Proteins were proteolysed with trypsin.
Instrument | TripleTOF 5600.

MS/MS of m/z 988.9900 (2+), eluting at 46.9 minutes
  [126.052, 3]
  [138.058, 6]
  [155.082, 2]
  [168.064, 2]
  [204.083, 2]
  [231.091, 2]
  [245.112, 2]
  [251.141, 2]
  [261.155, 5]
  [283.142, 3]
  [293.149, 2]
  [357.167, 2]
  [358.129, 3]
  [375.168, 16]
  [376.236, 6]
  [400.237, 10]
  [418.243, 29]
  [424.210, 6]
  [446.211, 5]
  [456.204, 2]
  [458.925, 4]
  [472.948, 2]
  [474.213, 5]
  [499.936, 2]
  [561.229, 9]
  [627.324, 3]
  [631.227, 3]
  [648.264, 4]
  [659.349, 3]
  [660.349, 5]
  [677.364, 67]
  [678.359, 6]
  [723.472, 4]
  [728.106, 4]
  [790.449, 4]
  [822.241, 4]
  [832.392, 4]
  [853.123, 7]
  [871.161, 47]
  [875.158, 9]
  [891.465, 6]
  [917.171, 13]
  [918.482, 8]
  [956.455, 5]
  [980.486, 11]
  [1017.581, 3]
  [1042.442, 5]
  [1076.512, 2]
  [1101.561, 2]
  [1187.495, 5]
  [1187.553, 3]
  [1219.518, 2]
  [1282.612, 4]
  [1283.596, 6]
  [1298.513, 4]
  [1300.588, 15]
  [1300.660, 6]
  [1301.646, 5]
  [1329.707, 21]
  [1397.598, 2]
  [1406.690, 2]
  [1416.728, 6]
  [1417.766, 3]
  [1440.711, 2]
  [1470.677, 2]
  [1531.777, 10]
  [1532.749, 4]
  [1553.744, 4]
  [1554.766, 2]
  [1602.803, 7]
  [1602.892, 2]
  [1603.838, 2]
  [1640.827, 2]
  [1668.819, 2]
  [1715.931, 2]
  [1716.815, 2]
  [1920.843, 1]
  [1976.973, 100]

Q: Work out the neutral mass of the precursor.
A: Neutral mass: 1975.965 Da; formula: (m/z − 1.00728) × 2.

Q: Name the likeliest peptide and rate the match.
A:
* M(ox)NIADSPTNVQLPGVYNK (secure)

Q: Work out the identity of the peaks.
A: 1976.973 -> p, 677.364 -> y6, 1329.707 -> y12, 375.168 -> b3, 980.486 -> p-NH3 2+, 1531.777 -> y14, 561.229 -> b5, 1602.803 -> y15, 1283.596 -> b12-NH3, 1416.728 -> y13, 446.211 -> b4, 261.155 -> y2, 1042.442 -> b10-NH3, 790.449 -> y7, 1282.612 -> b12-H2O, 648.264 -> b6, 1553.744 -> b15, 1187.553 -> b11, 631.227 -> b6-NH3, 1017.581 -> y9, 1716.815 -> b16